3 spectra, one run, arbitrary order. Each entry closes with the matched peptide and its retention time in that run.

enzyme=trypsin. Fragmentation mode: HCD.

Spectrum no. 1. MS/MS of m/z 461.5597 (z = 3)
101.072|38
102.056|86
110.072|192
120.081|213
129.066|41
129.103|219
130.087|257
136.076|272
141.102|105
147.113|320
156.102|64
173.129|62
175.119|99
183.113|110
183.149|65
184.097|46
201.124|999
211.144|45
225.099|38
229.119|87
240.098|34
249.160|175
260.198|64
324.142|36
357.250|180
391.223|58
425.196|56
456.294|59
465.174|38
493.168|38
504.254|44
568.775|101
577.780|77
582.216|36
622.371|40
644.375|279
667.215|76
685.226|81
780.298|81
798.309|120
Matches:
- DLEEDHACIPLK, 0.90
- DLEEDHACIPIK, 0.10
I/L variants: identical fragment masses.
Interpreted peaks under the best match: imm. E at 102.056 | imm. H at 110.072 | y1-H2O at 129.103 | y1-NH3 at 130.087 | y1 at 147.113 | internal-IP-CO at 183.149 | a2 at 201.124 | internal-IP at 211.144 | b2 at 229.119 | y2 at 260.198 | y3 at 357.250 | y7^2 at 391.223 | internal-HACI at 425.196 | y9-H2O^2 at 504.254 | y10-H2O^2 at 568.775 | y10^2 at 577.780 | y6 at 644.375
RT (min): 36.9

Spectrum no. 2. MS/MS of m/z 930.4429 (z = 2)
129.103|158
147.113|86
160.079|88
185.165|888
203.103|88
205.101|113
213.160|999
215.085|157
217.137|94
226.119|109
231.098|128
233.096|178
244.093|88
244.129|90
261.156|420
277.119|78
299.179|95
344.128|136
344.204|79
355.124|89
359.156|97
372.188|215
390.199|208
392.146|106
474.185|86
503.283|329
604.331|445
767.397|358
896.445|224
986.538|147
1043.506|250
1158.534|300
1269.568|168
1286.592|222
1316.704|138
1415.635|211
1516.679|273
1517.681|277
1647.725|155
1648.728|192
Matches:
- VLMTEQDFEYTLENK, 0.99
Interpreted peaks: y1-H2O at 129.103 | y1 at 147.113 | a2 at 185.165 | internal-TE-CO at 203.103 | internal-MT-CO at 205.101 | b2 at 213.160 | internal-MT-H2O at 215.085 | internal-TE at 231.098 | internal-MT at 233.096 | internal-QD at 244.093 | y2-NH3 at 244.129 | y2 at 261.156 | internal-FE at 277.119 | b3 at 344.204 | internal-TEQ at 359.156 | y3-H2O at 372.188 | y3 at 390.199 | internal-DFE at 392.146 | internal-TEQD at 474.185 | y4 at 503.283 | y5 at 604.331 | y6 at 767.397 | y7 at 896.445 | y8 at 1043.506 | y9 at 1158.534 | y10-NH3 at 1269.568 | y10 at 1286.592 | y11 at 1415.635 | y12 at 1516.679 | y12+i at 1517.681 | y13 at 1647.725 | y13+i at 1648.728
RT (min): 58.3

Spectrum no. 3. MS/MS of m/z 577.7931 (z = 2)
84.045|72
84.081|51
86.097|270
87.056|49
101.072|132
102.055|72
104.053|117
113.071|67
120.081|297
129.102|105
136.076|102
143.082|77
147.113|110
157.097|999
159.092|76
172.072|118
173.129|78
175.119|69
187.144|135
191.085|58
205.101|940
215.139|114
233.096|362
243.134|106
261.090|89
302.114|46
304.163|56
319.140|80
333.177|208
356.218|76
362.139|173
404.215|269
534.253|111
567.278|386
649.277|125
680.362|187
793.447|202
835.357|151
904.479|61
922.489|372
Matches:
- TMELIYAGEK, 0.99
Interpreted peaks: imm. E-H2O at 84.045 | imm. K-NH3 at 84.081 | imm. L/I at 86.097 | imm. E at 102.055 | imm. M at 104.053 | y1-H2O at 129.102 | imm. Y at 136.076 | y1 at 147.113 | a2 at 205.101 | internal-EL-CO at 215.139 | b2 at 233.096 | internal-EL at 243.134 | internal-ME at 261.090 | y3 at 333.177 | internal-ELI at 356.218 | b3 at 362.139 | y4 at 404.215 | y5 at 567.278 | y6 at 680.362 | y7 at 793.447 | y8-H2O at 904.479 | y8 at 922.489
RT (min): 37.9